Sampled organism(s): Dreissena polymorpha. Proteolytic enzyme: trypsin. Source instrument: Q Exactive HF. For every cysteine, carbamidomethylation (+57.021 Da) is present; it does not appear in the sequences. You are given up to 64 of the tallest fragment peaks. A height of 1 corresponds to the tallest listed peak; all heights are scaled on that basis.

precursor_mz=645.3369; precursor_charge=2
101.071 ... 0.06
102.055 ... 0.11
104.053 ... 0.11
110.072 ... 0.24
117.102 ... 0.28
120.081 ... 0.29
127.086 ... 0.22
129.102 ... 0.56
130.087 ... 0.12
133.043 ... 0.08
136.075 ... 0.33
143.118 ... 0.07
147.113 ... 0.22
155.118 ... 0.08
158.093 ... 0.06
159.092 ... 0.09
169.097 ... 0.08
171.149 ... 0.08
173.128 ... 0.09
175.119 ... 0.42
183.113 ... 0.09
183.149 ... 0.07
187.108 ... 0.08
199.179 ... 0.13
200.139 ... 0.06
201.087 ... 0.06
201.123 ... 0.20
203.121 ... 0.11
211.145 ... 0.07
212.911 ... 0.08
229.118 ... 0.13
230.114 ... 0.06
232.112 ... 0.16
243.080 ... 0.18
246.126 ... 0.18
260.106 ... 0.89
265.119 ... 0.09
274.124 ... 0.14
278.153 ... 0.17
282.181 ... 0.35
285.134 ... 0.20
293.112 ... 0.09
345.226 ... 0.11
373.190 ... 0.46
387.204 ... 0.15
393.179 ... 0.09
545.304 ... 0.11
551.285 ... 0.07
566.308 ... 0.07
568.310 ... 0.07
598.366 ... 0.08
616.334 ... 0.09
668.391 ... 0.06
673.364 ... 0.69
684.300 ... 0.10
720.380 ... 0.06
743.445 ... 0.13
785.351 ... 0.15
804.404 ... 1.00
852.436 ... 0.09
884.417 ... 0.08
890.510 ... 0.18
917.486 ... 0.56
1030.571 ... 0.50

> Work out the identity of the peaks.
immonium E at 102.055; immonium M at 104.053; immonium C(cam) at 133.043; y(1)-NH3 at 158.093; y(1) at 175.119; int. AE at 201.087; a(2) at 232.112; int. CL-CO at 246.126; b(2) at 260.106; int. CL at 274.124; y(3) at 345.226; b(3) at 373.190; int. CLI at 387.204; y(5) at 545.304; y(7) at 673.364; y(8) at 804.404; y(9) at 917.486; y(10) at 1030.571

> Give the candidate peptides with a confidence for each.
1. VCLIMGAAEAVR (99%)

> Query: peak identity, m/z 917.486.
Ion: y(9). m/z: 917.486. Corresponds to the last 9 residues (IMGAAEAVR), charge 1+.

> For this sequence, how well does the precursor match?
The calculated m/z equals 645.3389; accordingly, the error equals -3.0 ppm.

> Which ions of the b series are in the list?
b2 and b3.

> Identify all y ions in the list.
y1, y3, y5, y7, y8, y9 and y10.